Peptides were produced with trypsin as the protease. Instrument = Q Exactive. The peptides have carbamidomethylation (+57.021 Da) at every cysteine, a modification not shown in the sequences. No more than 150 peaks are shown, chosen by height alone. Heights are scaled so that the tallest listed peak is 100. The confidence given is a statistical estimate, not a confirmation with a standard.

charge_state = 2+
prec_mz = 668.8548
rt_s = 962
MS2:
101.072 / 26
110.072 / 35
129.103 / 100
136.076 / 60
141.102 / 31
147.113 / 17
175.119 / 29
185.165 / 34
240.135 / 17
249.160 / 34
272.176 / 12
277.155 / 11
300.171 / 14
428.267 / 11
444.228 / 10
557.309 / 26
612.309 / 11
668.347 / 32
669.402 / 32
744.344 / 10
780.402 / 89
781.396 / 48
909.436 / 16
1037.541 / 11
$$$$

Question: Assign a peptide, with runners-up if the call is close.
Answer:
  IWKEPAPPNER (confidence 0.99)

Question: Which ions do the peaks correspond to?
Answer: 175.119 (y1), 272.176 (a2), 300.171 (b2), 428.267 (b3), 444.228 (internal-WKE), 557.309 (b4), 612.309 (y5), 780.402 (y7), 909.436 (y8), 1037.541 (y9)

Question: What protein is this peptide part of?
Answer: Endoplasmic reticulum mannosyl-oligosaccharide 1,2-alpha-mannosidase (Man1b1, A2AJ15), residues 198 to 208.